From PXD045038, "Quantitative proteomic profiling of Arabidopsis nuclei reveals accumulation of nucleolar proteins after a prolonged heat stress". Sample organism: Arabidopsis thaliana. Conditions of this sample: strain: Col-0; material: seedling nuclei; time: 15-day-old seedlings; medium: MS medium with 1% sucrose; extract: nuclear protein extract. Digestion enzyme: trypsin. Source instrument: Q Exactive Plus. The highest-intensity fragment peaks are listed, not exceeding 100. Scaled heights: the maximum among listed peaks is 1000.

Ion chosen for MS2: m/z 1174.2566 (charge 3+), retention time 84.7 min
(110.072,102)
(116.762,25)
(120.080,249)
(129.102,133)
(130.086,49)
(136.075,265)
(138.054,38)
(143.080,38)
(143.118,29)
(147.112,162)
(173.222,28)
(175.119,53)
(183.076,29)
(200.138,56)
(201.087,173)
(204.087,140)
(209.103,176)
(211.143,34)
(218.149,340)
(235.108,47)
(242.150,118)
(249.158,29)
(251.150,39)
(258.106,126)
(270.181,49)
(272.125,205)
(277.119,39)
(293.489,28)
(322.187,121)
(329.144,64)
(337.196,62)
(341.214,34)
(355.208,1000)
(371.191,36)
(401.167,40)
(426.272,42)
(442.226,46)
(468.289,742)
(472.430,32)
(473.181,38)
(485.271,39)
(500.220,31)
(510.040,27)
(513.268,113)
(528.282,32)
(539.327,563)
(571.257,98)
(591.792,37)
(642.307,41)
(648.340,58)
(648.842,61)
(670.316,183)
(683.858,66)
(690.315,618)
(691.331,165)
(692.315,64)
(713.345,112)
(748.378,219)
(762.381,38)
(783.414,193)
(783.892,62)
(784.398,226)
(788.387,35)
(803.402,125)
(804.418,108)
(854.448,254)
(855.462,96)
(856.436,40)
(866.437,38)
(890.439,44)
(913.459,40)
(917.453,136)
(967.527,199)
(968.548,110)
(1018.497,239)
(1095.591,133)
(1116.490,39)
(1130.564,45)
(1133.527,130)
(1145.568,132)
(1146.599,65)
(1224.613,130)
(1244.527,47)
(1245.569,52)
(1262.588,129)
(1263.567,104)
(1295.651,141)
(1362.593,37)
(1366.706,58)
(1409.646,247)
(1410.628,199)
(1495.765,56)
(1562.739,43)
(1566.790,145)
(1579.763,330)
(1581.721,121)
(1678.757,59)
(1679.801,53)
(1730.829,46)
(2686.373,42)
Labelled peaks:
355.208 y3
468.289 y4
690.315 y6
539.327 y5
218.149 y2
1579.763 y14
136.075 imm(Y)
854.448 b8
120.080 imm(F)
1409.646 y12
1018.497 y9
748.378 b14(2+)
272.125 EAA internal
967.527 b9
783.414 b7
209.103 HA internal
201.087 EA internal
147.112 y1
1566.790 b15
1295.651 b12
917.453 y8
1095.591 b10
129.102 y1-H2O
1133.527 y10
1224.613 b11
1262.588 y11
258.106 QE internal
803.402 y7
322.187 AIH internal
242.150 LQ internal
110.072 imm(H)
571.257 b5
683.858 b13(2+)
329.144 QEA internal
337.196 y3-H2O
783.892 b15(2+)
648.842 b12(2+) 13C
1366.706 b13
648.340 b12(2+)
200.138 y2-H2O
1495.765 b14
130.086 y1-NH3
270.181 LVG internal
235.108 AY internal
442.226 ALQE internal
1562.739 y14-NH3
426.272 LALQ internal
913.459 b17-NH3(2+)
401.167 EAAE internal
856.436 b16-H2O(2+)
251.150 IH internal
1116.490 y10-NH3
277.119 FE internal
473.181 C[Trioxidation]AIH internal
143.080 AA internal
371.191 LQE internal
500.220 b4
183.076 EA-H2O internal
Assignment: FQSHAVLALQEAAEAYLVGLFEDTNLC[Trioxidation]AIHAK
Conf.: high
Mods: trioxidation on C27 | Error: +3.8 ppm | Intensity explained: 75%